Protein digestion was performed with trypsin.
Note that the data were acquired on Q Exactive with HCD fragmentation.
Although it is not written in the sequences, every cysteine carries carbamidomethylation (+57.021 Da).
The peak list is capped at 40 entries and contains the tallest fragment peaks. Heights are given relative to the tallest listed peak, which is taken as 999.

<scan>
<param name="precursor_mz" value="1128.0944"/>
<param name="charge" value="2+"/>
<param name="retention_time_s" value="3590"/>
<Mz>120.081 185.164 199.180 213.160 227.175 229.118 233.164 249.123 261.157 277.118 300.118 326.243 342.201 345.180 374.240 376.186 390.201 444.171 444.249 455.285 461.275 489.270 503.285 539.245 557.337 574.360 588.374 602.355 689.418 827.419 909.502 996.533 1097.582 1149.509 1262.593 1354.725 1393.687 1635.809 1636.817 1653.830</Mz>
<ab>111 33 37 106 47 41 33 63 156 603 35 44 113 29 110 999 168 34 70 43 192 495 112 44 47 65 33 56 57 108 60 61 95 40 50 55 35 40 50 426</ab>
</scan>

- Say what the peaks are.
  y2 at 261.157, y3 at 374.240, y5 at 588.374, y6 at 689.418, y8 at 909.502, y9 at 996.533, y10 at 1097.582, y13 at 1354.725, y16 at 1653.830, y16++ at 827.419, b2 at 277.118, b3 at 376.186, b4 at 489.270, b5 at 602.355, y16-H2O at 1635.809, y16-NH3 at 1636.817, a2 at 249.123, a4 at 461.275, a5 at 574.360, int(VL-CO) at 185.164, int(LI-CO) at 199.180, int(VL) at 213.160, int(LI) at 227.175, int(EV) at 229.118, int(PSD) at 300.118, int(VLI) at 326.243, int(EVL) at 342.201, int(PSDGS) at 444.171, int(EVLI) at 455.285, imm(F) at 120.081

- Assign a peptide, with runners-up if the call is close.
  FEVLIPSDGSITSGYTTIINK (confidence 99%)

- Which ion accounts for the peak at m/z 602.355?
  m/z: 602.355 | Ion: b5 | Description: the first 5 residues (FEVLI), charge 1+

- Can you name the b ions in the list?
  b2, b3, b4 and b5.

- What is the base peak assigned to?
  m/z 376.186 is due to b3, that is, the first 3 residues (FEV), charge 1+.